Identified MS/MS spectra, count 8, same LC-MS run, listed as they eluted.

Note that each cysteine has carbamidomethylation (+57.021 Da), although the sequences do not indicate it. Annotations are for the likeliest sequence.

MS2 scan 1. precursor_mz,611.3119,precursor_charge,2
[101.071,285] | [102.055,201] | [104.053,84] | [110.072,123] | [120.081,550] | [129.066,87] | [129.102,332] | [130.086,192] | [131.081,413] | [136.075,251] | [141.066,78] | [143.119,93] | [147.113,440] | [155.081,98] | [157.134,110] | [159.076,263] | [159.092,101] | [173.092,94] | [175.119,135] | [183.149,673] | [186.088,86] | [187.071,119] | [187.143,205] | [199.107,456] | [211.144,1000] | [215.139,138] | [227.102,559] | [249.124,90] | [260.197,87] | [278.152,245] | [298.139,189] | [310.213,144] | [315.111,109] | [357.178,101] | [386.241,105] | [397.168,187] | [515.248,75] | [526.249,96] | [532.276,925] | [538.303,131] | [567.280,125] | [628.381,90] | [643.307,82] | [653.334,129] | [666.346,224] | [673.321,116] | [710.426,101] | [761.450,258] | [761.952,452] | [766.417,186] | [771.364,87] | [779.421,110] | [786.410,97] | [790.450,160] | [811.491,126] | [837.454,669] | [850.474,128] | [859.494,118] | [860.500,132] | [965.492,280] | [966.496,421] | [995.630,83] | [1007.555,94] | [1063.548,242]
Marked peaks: imm. E at 102.055, imm. M at 104.053, imm. F at 120.081, y1-H2O at 129.102, y1-NH3 at 130.086, a2 at 131.081, b2-H2O at 141.066, y1 at 147.113, b2 at 159.076, y2 at 278.152, internal-APE at 298.139, internal-PEALD at 526.249, y9 2+ at 532.276, y4 at 538.303, y5 at 653.334, internal-PEALDF at 673.321, y6 at 766.417, y7 at 837.454, y8 at 966.496, y9 at 1063.548
Peptide call: SAPEALDFIMK
Posterior probability: 99%
Backbone bonds with an ion: 8 of 10
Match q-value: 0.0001
Likely interfering peptide: QDISAQQVDALVEQYK [z=3] - b3 at 357.178, b5 at 515.248, y4 at 567.280, b6 at 643.307, y5 at 666.346, b7 at 771.364, y8 at 965.492

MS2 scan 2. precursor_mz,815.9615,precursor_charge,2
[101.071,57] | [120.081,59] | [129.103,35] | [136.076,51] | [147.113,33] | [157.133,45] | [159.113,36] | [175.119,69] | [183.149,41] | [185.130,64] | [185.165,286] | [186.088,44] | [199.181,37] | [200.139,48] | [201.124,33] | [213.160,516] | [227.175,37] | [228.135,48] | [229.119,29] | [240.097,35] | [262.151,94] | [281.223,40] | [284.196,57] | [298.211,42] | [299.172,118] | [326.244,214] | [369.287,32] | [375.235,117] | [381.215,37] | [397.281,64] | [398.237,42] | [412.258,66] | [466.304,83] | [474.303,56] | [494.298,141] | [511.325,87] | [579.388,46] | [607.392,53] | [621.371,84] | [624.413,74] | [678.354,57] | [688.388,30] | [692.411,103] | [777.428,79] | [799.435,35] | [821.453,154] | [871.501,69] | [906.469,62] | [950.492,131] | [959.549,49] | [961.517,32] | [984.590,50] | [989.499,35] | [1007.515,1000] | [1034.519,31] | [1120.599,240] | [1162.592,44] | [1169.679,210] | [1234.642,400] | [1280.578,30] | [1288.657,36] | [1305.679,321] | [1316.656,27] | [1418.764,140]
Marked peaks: imm. F at 120.081, internal-LA-CO at 157.133, y1 at 175.119, internal-LA at 185.130, a2 at 185.165, internal-AN at 186.088, internal-LL-CO at 199.181, internal-NL-CO at 200.139, internal-IS at 201.124, b2 at 213.160, internal-LL at 227.175, internal-NL at 228.135, y2 at 262.151, internal-LLA at 298.211, internal-LAN at 299.172, b3 at 326.244, a4 at 369.287, y3 at 375.235, b4 at 397.281, internal-LLAN at 412.258, y4 at 474.303, b5-NH3 at 494.298, b5 at 511.325, y5 at 621.371, b6 at 624.413, y6 at 692.411, y7 at 821.453, y8 at 950.492, y9-H2O at 989.499, y9 at 1007.515, y10 at 1120.599, y11 at 1234.642, y12-NH3 at 1288.657, y12 at 1305.679, y13 at 1418.764
Peptide call: VLLANLGEEAFVISR
Posterior probability: 99%
Backbone bonds with an ion: 13 of 14
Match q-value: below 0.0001

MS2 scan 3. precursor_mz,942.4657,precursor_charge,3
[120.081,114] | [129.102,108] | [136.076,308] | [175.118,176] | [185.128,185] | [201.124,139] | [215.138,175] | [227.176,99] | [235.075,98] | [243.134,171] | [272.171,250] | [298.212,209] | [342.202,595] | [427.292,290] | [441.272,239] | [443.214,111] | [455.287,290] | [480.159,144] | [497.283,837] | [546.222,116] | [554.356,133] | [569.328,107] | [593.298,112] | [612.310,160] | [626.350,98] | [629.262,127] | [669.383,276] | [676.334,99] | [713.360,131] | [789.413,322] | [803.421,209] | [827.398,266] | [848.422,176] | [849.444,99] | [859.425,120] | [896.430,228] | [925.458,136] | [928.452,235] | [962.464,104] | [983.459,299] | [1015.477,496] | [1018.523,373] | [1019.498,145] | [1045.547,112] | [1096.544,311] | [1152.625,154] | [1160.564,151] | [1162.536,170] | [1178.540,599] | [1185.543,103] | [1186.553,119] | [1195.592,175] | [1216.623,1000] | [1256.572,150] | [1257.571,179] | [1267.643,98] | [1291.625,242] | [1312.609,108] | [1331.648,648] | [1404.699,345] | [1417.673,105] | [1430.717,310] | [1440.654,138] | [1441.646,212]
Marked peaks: imm. F at 120.081, imm. Y at 136.076, y1 at 175.118, b2 at 185.128, y2 at 272.171, b3 at 298.212, y4 at 497.283, internal-PDGFE at 546.222, b6 at 569.328, y5 at 612.310, b7 at 626.350, y6 at 713.360, b8 at 789.413, y7 at 827.398, y8 at 928.452, y9 at 1015.477, y10 at 1178.540, y11 at 1291.625, y24-NH3 2+ at 1312.609, b14-H2O at 1417.673
Peptide call: ALLAEAGYPDGFETVLYSTNTDPQPR
Posterior probability: 90%
Backbone bonds with an ion: 15 of 25
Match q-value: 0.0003
Likely interfering peptide: LLDIVDPTPQTVDALM(ox)K [z=2] - b2 at 227.176, b3 at 342.202, b4 at 455.287, b5 at 554.356, y5 at 593.298, b6 at 669.383, y9 at 1018.523, y11 at 1216.623, y12 at 1331.648, y13 at 1430.717

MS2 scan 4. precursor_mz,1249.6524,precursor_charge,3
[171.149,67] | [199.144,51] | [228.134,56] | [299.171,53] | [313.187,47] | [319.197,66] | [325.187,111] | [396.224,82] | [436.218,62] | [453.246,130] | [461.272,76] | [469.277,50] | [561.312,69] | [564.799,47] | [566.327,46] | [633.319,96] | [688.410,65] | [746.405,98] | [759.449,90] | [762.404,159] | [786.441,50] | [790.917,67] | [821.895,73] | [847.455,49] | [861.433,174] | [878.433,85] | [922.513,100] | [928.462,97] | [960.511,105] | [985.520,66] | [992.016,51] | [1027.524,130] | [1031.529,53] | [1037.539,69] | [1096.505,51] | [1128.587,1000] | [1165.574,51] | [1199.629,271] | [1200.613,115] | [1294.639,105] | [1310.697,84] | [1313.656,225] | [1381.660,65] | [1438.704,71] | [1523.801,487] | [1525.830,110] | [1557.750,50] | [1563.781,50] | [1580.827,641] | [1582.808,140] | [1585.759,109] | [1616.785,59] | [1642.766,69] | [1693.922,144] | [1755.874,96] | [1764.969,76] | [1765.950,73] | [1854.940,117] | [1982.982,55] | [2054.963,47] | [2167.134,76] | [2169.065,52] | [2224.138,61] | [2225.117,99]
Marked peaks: a2 at 171.149, b2 at 199.144, internal-VQ at 228.134, internal-VQA at 299.171, internal-QAL at 313.187, y3 at 319.197, internal-PLN at 325.187, internal-PLNA at 396.224, y5 at 461.272, internal-PAHALA at 561.312, y12 2+ at 564.799, y7 at 633.319, b7 at 688.410, y8 at 746.405, b8 at 759.449, y16 2+ at 762.404, y17 2+ at 790.917, b16 2+ at 821.895, y18 2+ at 847.455, y9 at 861.433, b17 2+ at 878.433, b9 at 922.513, y10 at 960.511, b19 2+ at 992.016, b20 2+ at 1027.524, y11 at 1031.529, b10 at 1037.539, y12 at 1128.587, y13 at 1199.629, b12 at 1294.639, y14 at 1313.656, b13 at 1381.660, b14 at 1438.704, y16 at 1523.801, y17-NH3 at 1563.781, y17 at 1580.827, b15 at 1585.759, b16 at 1642.766, y18 at 1693.922, b17 at 1755.874, y19 at 1764.969, b18 at 1854.940, b19 at 1982.982, b21 at 2167.134, b22 at 2224.138
Peptide call: VVPAHALAYDQESGFGLVQALGPLNAPAVDLGDAATAK
Posterior probability: 99%
Backbone bonds with an ion: 26 of 37
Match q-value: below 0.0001

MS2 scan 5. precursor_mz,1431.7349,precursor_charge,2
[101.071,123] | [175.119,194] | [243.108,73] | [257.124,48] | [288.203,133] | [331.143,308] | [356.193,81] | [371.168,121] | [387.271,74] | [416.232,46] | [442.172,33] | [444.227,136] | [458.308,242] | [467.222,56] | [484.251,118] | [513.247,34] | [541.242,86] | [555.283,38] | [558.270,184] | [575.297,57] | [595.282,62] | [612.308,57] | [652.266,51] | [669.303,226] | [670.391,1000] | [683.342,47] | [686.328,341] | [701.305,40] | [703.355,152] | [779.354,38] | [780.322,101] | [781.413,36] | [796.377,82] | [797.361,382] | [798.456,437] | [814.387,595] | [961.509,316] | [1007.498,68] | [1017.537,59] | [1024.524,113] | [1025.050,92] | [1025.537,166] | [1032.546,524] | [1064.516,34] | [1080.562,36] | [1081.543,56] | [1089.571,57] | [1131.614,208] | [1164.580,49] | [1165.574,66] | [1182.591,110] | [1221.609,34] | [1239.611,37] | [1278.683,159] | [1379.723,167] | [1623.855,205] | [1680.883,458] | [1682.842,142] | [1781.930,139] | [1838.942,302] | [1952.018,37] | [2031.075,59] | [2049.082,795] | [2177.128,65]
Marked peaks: imm. Q at 101.071, y1 at 175.119, internal-NQ at 243.108, internal-QQ at 257.124, y2 at 288.203, b3 at 331.143, internal-QLN at 356.193, internal-NQQ at 371.168, y3 at 387.271, a4 at 416.232, b4 at 444.227, y4 at 458.308, internal-QLNQ at 484.251, b5-NH3 at 541.242, b5 at 558.270, b6-NH3 at 669.303, y6 at 670.391, b6 at 686.328, y7-NH3 at 781.413, b7-H2O at 796.377, b7-NH3 at 797.361, b7 at 814.387, y8 at 961.509, b9-NH3 at 1007.498, b9 at 1024.524, y19 2+ at 1025.050, y9 at 1032.546, b10-NH3 at 1064.516, y20-NH3 2+ at 1080.562, b10 at 1081.543, y10 at 1131.614, b11-H2O at 1164.580, b11-NH3 at 1165.574, b11 at 1182.591, b12-H2O at 1221.609, b12 at 1239.611, y11 at 1278.683, y12 at 1379.723, y14 at 1623.855, y15 at 1680.883, y16 at 1781.930, y17 at 1838.942, y18 at 1952.018, y19-H2O at 2031.075, y19 at 2049.082, y20 at 2177.128
Peptide call: MAQLNQQPLGTGPFTFVAYQPDAVIR
Posterior probability: 99%
Backbone bonds with an ion: 20 of 25
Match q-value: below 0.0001

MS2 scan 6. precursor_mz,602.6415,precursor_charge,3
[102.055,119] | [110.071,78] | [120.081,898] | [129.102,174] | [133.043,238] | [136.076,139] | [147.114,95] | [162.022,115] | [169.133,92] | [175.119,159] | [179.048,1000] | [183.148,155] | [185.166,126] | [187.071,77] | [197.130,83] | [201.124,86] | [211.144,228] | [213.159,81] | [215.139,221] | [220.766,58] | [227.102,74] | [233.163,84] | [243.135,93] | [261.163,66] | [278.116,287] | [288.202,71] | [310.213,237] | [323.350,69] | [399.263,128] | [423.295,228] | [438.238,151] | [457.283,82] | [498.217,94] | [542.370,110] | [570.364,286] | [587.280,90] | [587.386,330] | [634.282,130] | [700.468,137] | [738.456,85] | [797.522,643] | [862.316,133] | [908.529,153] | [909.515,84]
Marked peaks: a1 at 102.055, imm. F at 120.081, imm. C(cam) at 133.043, y1 at 175.119, internal-PL-CO at 183.148, internal-VL-CO at 185.166, internal-DA at 187.071, internal-LS at 201.124, internal-PL at 211.144, internal-VL at 213.159, a2 at 215.139, b2 at 243.135, y2 at 288.202, y7 2+ at 399.263, b5-H2O at 498.217, y5-NH3 at 570.364, y5 at 587.386, y6 at 700.468, y7 at 797.522, b8 at 862.316
Peptide call: ELSDAACDFPLSVLIR
Posterior probability: 90%
Backbone bonds with an ion: 7 of 15
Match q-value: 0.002

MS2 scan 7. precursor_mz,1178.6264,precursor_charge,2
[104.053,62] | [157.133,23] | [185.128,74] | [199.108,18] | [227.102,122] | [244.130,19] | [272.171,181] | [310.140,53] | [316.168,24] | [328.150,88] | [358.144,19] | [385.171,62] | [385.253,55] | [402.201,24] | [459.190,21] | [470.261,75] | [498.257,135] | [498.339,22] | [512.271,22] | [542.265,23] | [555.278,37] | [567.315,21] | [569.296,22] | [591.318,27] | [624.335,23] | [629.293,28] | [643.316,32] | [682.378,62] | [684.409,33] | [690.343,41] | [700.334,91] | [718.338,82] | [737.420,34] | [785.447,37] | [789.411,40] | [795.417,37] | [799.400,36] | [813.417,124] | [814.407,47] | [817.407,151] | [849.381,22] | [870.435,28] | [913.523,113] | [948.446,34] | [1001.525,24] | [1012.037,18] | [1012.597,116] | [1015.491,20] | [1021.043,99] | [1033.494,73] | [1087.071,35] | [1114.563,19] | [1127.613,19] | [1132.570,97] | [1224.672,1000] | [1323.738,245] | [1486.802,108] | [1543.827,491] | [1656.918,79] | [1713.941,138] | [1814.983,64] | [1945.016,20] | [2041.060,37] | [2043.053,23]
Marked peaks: imm. M at 104.053, a2 at 157.133, b2 at 185.128, internal-PE-CO at 199.108, internal-PE at 227.102, y2 at 272.171, internal-PET-H2O at 310.140, b3 at 316.168, internal-PET at 328.150, internal-MPE at 358.144, internal-PETG at 385.171, y3 at 385.253, internal-MPET at 459.190, internal-PETGI at 498.257, y4 at 498.339, b5 at 542.265, internal-PETGIG at 555.278, b6 at 643.316, y5 at 684.409, b7 at 700.334, b8-H2O at 795.417, b8 at 813.417, b9 at 870.435, y8 at 913.523, y19-H2O 2+ at 1012.037, y9 at 1012.597, b10-H2O at 1015.491, y19 2+ at 1021.043, b10 at 1033.494, b11-H2O at 1114.563, y10 at 1127.613, b11 at 1132.570, y11 at 1224.672, y12 at 1323.738, y13 at 1486.802, y14 at 1543.827, y15 at 1656.918, y16 at 1713.941, y17 at 1814.983, y19 at 2041.060
Peptide call: LAMPETGIGYVPDVGATWLLPR
Posterior probability: 99%
Backbone bonds with an ion: 16 of 21
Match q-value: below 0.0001

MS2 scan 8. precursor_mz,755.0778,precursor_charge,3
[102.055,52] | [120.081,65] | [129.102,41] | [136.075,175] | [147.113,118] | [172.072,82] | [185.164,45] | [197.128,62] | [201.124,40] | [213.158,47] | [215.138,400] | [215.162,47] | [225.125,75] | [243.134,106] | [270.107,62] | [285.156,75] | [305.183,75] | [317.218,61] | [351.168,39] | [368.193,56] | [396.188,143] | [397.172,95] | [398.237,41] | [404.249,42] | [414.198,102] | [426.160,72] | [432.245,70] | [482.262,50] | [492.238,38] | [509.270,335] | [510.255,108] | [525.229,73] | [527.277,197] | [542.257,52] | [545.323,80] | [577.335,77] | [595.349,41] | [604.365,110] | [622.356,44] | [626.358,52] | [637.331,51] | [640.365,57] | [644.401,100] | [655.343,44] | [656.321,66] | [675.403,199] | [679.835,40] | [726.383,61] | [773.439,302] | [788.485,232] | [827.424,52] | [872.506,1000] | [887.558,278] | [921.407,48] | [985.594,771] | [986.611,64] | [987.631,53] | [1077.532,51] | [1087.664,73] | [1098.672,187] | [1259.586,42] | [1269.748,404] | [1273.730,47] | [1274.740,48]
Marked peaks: imm. E at 102.055, y1-H2O at 129.102, imm. Y at 136.075, y1 at 147.113, y2-NH3 at 201.124, y3 at 305.183, y4 at 404.249, b5-NH3 at 426.160, b6-NH3 at 525.229, b6 at 542.257, y6 at 604.365, b7-H2O at 637.331, b7 at 655.343, y7 at 675.403, b8 at 726.383, y8 at 788.485, b9 at 827.424, y9 at 887.558, y10 at 986.611, y11 at 1087.664, b13-H2O at 1259.586, y13 at 1273.730, y13 13C at 1274.740
Peptide call: QADGAVLATYGETVVLATVVSAK
Posterior probability: 99%
Backbone bonds with an ion: 14 of 22
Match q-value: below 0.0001

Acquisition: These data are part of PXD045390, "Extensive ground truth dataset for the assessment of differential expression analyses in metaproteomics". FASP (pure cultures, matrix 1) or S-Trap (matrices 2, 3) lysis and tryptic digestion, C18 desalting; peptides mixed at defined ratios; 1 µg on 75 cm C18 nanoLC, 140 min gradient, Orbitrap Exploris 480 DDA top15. Proteolysis: trypsin. MS2 spectra: HCD, acquired on Orbitrap Exploris 480.